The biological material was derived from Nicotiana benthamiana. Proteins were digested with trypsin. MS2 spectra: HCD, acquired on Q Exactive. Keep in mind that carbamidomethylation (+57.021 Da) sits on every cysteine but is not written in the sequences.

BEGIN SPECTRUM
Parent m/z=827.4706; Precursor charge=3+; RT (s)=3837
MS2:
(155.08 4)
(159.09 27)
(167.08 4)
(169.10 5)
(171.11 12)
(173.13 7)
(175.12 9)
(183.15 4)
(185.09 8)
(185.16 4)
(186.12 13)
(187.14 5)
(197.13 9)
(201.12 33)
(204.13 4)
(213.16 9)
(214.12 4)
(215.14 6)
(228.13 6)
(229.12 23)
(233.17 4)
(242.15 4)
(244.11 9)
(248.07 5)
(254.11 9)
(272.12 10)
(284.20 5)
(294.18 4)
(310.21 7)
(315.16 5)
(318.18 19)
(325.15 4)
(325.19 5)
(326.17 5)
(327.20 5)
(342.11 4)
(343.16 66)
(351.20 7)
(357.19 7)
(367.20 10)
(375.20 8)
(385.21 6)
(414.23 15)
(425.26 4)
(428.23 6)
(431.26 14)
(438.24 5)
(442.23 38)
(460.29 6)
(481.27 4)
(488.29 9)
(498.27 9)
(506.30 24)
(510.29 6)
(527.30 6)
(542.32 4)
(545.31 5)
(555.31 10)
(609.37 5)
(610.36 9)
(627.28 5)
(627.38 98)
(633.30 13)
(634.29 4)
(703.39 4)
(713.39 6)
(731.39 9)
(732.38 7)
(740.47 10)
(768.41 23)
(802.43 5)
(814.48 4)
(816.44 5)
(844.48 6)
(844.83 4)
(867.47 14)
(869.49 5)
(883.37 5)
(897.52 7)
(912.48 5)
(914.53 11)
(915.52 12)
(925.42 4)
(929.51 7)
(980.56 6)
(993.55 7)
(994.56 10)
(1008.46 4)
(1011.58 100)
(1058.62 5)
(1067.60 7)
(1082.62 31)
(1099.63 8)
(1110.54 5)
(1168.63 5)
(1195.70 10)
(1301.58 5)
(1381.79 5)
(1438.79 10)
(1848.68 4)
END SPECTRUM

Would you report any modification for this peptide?
No modifications to list.

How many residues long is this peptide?
The peptide has 24 residues.

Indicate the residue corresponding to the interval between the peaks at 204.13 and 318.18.
Taking the difference yields 114.05, in agreement with asparagine (N), residue mass 114.04.

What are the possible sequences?
DLNVIGFGLIGWLAPSSIPVINGK (0.99)

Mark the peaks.
  159.09 imm W
  167.08 int(PS-H2O)
  169.10 int(AP)
  171.11 int(IG)
  185.09 int(PS)
  185.16 int(VI-CO)
  186.12 y2-H2O
  197.13 int(PV)
  201.12 a2
  204.13 y2
  213.16 int(VI)
  214.12 int(NV)
  228.13 int(LN)
  229.12 b2
  244.11 int(GW)
  254.11 int(PSS-H2O)
  272.12 int(PSS)
  284.20 int(GLI)
  310.21 int(IPV)
  315.16 a3
  318.18 y3
  325.15 b3-H2O
  327.20 int(LNV)
  343.16 b3
  375.20 int(IGFG)
  385.21 int(PSSI)
  414.23 y4-NH3
  428.23 int(GWLA)
  431.26 y4
  442.23 b4
  481.27 int(PVING)
  506.30 y10++
  555.31 b5
  610.36 y6-NH3
  627.38 y6
  740.47 y7
  912.48 b9-NH3
  914.53 y9
  929.51 b9
  994.56 y10-NH3
  1011.58 y10
  1082.62 y11
  1099.63 b11
  1195.70 y12
  1381.79 y13
  1438.79 y14

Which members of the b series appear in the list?
b2, b3, b4, b5, b9 and b11.

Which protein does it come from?
Photosystem I subunit O-like isoform X1 (LOC104237017, A0A1U7XR26, Nicotiana sylvestris), residues 61 to 84; it is shared, with other genes numbering 1.